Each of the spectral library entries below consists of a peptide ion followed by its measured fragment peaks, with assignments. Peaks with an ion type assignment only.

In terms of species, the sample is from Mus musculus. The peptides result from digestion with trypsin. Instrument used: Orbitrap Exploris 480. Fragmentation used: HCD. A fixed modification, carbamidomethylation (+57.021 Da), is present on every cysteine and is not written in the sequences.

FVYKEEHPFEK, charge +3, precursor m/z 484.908
(110.071 : 15) "Imm-H", (120.081 : 86) "Imm-F", (129.102 : 40) "y1-H2O",
(130.086 : 7) "y1-NH3", (136.075 : 100) "Imm-Y", (147.113 : 13) "y1",
(219.149 : 28) "a2", (247.145 : 6) "b2", (258.144 : 6) "y2-H2O",
(260.642 : 4) "y4^2", (276.156 : 4) "y2", (374.171 : 4) "internal PFE",
(396.150 : 3) "internal EEH", (423.223 : 6) "y3", (520.276 : 21) "y4",
(522.260 : 8) "y8^2", (524.246 : 4) "internal KEEH", (603.792 : 8) "y9^2",
(639.321 : 2) "y5-H2O", (657.340 : 2) "y5", (768.371 : 2) "y6-H2O",
(786.377 : 4) "y6", (897.414 : 4) "y7-H2O", (915.421 : 11) "y7",
(933.445 : 2) "b7", (1043.515 : 5) "y8"
Conf.: 99%

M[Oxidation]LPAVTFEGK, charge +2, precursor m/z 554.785
(120.081 : 90) "Imm-F", (129.102 : 51) "y1-H2O", (130.086 : 19) "y1-NH3",
(147.113 : 40) "y1", (187.108 : 17) "y2-NH3", (197.128 : 10) "b2-CH4SO",
(204.134 : 16) "y2", (233.131 : 100) "a2", (261.125 : 19) "b2",
(424.728 : 8) "y8^2", (480.245 : 12) "y4", (581.293 : 21) "y5",
(680.362 : 13) "y6", (751.399 : 14) "y7", (848.449 : 48) "y8"
Conf.: 90%